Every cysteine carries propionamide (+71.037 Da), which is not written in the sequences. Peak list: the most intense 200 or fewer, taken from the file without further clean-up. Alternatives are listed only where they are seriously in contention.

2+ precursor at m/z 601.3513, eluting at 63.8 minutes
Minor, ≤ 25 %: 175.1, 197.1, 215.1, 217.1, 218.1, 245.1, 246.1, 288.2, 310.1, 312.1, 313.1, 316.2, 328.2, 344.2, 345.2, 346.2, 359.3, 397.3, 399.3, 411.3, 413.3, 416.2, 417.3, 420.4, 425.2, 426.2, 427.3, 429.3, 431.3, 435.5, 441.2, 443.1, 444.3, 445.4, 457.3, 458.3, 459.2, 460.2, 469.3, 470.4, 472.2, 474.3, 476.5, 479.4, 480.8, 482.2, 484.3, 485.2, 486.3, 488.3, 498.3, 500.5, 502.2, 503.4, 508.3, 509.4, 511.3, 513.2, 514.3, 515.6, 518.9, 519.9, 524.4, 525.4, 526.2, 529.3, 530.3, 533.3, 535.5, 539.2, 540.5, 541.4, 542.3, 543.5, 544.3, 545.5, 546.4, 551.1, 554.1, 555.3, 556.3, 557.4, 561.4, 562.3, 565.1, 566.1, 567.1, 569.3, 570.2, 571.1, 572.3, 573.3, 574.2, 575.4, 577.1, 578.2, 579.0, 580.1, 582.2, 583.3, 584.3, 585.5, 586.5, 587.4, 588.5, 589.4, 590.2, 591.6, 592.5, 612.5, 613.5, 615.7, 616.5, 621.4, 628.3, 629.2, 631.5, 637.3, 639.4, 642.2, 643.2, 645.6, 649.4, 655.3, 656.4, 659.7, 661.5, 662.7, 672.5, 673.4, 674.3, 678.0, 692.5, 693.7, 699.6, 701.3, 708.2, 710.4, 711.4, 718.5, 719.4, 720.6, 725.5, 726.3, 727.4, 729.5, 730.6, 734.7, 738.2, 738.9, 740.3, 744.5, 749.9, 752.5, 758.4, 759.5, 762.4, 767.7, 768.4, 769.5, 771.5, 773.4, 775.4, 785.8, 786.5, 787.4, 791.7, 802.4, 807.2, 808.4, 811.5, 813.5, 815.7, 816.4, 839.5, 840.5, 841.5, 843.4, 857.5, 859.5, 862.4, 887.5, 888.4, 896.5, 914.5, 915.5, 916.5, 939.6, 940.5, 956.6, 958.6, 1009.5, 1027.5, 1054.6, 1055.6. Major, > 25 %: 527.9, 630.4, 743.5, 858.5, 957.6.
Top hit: FPVDLTIAGIR (prob. 99%)
Mods: none
Chemical formula: C56H92N14O15
Error: +1.2 ppm
Explained intensity: 65%
Backbone bonds with an ion: 8 of 10
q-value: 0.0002
Residues the ladder does not order: G9-R11
Peak assignments: 217.1 -> a2, 245.1 -> b2, 344.2 -> b3, 345.2 -> y3, 416.2 -> y4, 417.3 -> y4 13C, 459.2 -> b4, 460.2 -> b4 13C, 527.9 -> y10^2, 529.3 -> y5, 530.3 -> y5 13C, 544.3 -> a5, 572.3 -> b5, 573.3 -> b5 13C, 592.5 -> precursor-H2O^2, 630.4 -> y6, 631.5 -> y6 13C, 655.3 -> b6-H2O, 656.4 -> b6-H2O 13C, 673.4 -> b6, 674.3 -> b6 13C, 743.5 -> y7, 744.5 -> y7 13C, 768.4 -> b7-H2O, 769.5 -> b7-H2O 13C, 786.5 -> b7, 787.4 -> b7 13C, 839.5 -> b8-H2O, 857.5 -> b8, 858.5 -> y8, 859.5 -> y8 13C, 940.5 -> y9-NH3, 957.6 -> y9, 958.6 -> y9 13C, 1054.6 -> y10, 1055.6 -> y10 13C

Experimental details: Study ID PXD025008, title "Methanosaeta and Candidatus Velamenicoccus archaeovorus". The sample: run type: fraction series; organism: Methanosaeta and Candidatus Velamenicoccus archaeovorus (enrichment culture); material: cells; medium: methanogenic medium with limonene as carbon source; extract: 10 000 S pellet (10kS cells); fraction: gel slice 02. Protease used: trypsin. MS/MS on LTQ Orbitrap Velos, fragmentation by CID. Fragment tolerance: 0.5 m/z.